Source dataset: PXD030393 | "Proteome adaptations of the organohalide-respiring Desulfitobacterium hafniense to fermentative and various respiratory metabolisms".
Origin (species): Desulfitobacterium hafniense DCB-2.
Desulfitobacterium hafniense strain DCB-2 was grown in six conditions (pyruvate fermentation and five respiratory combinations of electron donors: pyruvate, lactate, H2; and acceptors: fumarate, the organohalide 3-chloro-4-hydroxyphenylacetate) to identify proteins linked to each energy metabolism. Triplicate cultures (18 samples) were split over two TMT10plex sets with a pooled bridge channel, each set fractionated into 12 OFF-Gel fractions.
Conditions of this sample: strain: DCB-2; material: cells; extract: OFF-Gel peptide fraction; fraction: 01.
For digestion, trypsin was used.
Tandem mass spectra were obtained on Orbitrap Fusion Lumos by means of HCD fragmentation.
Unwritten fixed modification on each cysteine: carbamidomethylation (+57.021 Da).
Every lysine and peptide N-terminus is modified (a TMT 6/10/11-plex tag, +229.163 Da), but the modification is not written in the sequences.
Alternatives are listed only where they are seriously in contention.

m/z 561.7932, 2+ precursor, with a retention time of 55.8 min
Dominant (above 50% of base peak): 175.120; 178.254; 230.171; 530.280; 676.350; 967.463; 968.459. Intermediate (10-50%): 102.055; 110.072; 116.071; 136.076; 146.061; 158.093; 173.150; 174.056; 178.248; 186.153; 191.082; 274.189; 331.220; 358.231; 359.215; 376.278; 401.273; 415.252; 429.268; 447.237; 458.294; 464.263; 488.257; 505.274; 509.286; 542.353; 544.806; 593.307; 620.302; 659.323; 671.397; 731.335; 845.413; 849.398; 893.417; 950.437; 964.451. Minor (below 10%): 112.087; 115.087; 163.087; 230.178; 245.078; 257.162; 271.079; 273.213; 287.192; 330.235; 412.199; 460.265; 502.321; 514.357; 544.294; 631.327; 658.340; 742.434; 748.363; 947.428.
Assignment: GQDEW(+3.99)VR
Estimated confidence: 0.90
Modified residues: oxidation to kynurenine on W5 | Molecular formula: C45[13C]4H76N13[15N]O16 | Error: +4.5 ppm | Intensity explained: 36% | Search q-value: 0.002 | Stretches of unproven order: none
Identified fragments: [(175.120, "y1"), (274.189, "y2"), (464.263, "y3"), (593.307, "y4"), (287.192, "b1"), (415.252, "b2"), (530.280, "b3"), (659.323, "b4"), (849.398, "b5"), (158.093, "y1-NH3"), (257.162, "y2-NH3"), (447.237, "y3-NH3"), (631.327, "a4"), (102.055, "imm. E"), (112.087, "imm. R-NH3"), (230.171, "tag ion")]